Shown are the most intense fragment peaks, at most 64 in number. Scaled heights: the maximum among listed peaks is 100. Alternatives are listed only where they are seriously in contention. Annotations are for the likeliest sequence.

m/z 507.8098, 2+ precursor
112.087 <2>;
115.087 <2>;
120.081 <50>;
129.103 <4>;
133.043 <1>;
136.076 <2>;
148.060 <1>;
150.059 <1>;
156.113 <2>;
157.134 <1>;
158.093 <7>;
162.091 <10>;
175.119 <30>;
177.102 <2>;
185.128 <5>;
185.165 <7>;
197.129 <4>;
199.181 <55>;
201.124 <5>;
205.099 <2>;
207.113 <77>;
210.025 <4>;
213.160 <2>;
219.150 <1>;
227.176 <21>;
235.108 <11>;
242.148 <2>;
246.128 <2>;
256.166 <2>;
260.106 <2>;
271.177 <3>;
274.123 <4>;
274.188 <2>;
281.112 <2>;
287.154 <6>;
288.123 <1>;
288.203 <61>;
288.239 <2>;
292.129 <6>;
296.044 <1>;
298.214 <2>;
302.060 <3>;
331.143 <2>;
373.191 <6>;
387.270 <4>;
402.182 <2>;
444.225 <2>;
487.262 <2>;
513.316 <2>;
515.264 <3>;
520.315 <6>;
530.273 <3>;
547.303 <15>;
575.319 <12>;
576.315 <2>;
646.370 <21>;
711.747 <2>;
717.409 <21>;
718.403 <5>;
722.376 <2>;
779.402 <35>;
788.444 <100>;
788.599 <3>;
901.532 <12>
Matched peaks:
788.444 → y7
199.181 → a2
175.119 → y1
227.176 → b2
717.409 → y6
646.370 → y5
547.303 → y4
901.532 → y8
185.165 → internal-LV-CO
158.093 → y1-NH3
373.191 → internal-VC[Carbamidomethyl]L
185.128 → internal-LA
387.270 → y3
274.123 → internal-C[Carbamidomethyl]L
530.273 → y4-NH3
274.188 → y2
298.214 → b3
260.106 → internal-VC[Carbamidomethyl]
402.182 → internal-AAVC[Carbamidomethyl]
213.160 → internal-LV
331.143 → internal-AVC[Carbamidomethyl]
242.148 → internal-AAV
256.166 → internal-LAA
112.087 → imm(R-NH3)
246.128 → internal-C[Carbamidomethyl]L-CO
133.043 → imm(C(cam))
157.134 → internal-LA-CO
Interpretation: LLAAVC[Carbamidomethyl]LVR
ID confidence: 99%
Chemical formula: C45H83N13O11S
Mass error: -0.5 ppm
Explained intensity: 50%
Backbone bonds with an ion: 8 of 8
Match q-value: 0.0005
Neutral mass: 1013.605 Da
Termini: one end was not made by the enzyme
Stretches of unproven order: none

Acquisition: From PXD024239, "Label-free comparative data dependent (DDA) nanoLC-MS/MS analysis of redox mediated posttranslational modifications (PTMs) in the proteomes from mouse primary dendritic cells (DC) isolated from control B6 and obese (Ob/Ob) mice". This sample is of Mus musculus origin. Proteins were cut into peptides with trypsin. The instrument used was Q Exactive HF.